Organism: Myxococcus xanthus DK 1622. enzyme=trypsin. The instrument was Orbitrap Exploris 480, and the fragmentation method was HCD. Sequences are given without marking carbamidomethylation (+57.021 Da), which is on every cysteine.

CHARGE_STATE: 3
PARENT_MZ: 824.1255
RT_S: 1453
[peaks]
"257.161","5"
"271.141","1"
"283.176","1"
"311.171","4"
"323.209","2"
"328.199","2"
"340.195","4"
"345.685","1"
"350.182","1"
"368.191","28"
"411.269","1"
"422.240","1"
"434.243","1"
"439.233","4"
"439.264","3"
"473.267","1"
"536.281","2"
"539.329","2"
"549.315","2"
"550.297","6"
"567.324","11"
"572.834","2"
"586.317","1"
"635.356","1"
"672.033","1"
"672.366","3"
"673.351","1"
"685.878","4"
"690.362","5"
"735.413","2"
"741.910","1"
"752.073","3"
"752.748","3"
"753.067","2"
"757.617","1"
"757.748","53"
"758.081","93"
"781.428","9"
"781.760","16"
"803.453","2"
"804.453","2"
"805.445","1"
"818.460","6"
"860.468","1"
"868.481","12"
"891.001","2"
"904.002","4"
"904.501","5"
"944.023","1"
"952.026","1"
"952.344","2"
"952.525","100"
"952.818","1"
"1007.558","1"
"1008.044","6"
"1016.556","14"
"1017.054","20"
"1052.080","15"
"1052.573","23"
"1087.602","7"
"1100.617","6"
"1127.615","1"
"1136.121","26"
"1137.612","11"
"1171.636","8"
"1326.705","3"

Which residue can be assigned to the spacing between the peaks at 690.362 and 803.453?
The gap amounts to 113.091; the matching residue is leucine or isoleucine (L/I) at residue mass 113.084.

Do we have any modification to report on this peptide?
Negative.

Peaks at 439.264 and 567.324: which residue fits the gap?
The distance between the peaks is 128.060, which fits the residue mass of glutamine (Q), 128.059.

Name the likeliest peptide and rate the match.
KAPAAQPAPGVRPEPTVLPLSSMR
ID confidence: 0.98
Runners-up: none

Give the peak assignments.
690.362 -> y6, 345.685 -> y6 2+, 803.453 -> y7, 1100.617 -> y10, 1326.705 -> y12, 741.910 -> y13 2+, 868.481 -> y16 2+, 904.002 -> y17 2+, 952.525 -> y18 2+, 1016.556 -> y19 2+, 1052.080 -> y20 2+, 1087.602 -> y21 2+, 1136.121 -> y22 2+, 757.748 -> y22 3+, 1171.636 -> y23 2+, 781.428 -> y23 3+, 439.264 -> b5, 567.324 -> b6, 735.413 -> b8, 572.834 -> b12 2+, 685.878 -> b14 2+, 891.001 -> b18 2+, 944.023 -> y18-NH3 2+, 1007.558 -> y19-H2O 2+, 1008.044 -> y19-NH3 2+, 422.240 -> b5-NH3, 549.315 -> b6-H2O, 550.297 -> b6-NH3, 411.269 -> a5, 539.329 -> a6, 818.460 -> precursor-NH3 3+, 271.141 -> internal-AAQ, 311.171 -> internal-APAA, 368.191 -> internal-PAAQ, 536.281 -> internal-PAAQPA, 758.081 -> y22 3+ isotope, 781.760 -> y23 3+ isotope, 904.501 -> y17 2+ isotope, 1017.054 -> y19 2+ isotope, 1052.573 -> y20 2+ isotope